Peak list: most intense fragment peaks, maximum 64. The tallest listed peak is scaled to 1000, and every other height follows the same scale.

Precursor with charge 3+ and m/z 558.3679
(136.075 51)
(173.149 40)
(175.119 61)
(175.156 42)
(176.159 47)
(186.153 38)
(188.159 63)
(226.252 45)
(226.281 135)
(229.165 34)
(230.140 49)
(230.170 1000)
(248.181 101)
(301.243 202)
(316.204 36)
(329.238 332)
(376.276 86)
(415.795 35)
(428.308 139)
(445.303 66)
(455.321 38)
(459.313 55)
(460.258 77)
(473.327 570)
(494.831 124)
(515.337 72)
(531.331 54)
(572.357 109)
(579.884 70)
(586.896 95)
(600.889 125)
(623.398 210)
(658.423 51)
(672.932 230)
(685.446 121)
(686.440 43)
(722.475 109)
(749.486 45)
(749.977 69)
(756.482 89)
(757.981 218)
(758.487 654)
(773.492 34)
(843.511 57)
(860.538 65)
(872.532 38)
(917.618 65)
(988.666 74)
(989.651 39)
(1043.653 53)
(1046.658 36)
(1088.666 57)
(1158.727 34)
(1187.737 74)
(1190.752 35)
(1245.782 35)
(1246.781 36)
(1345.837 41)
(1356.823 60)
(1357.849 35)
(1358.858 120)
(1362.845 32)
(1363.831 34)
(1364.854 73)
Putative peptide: [TMT6plex]-VVSGIASK[TMT6plex]PK[TMT6plex], probability 0.99
Mods: a TMT 6/10/11-plex tag on the N-terminus, a TMT 6/10/11-plex tag on K8 and a TMT 6/10/11-plex tag on K10
Elemental formula: C68[13C]12H140N15[15N]3O19
Precursor mass error: -2.2 ppm
Backbone bonds with an ion: 9 of 9
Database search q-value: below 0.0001
Neutral mass: 1672.082 Da
Peak labels: tag ion at 230.17; a1 at 301.24; b1 at 329.24; y1 at 376.28; y3++ at 415.80; b2 at 428.31; y2-H2O at 455.32; y4++ at 459.31; y2 at 473.33; y5++ at 494.83; b3 at 515.34; b4 at 572.36; y7++ at 579.88; b8++ at 600.89; y8++ at 623.40; y9++ at 672.93; b5 at 685.45; b6 at 756.48; b7 at 843.51; y4 at 917.62; y5 at 988.67; y8 at 1245.78; y8 isotope at 1246.78

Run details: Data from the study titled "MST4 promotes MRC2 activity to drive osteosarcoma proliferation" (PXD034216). The sample under study is from Homo sapiens. Conditions of this sample: strain: SaOS-2; material: osteosarcoma cells; tmt mix: MST4 overexpression and empty vector control, three replicates each. Peptides were generated by digestion with trypsin. Precursors were fragmented using HCD; instrument: Orbitrap Fusion.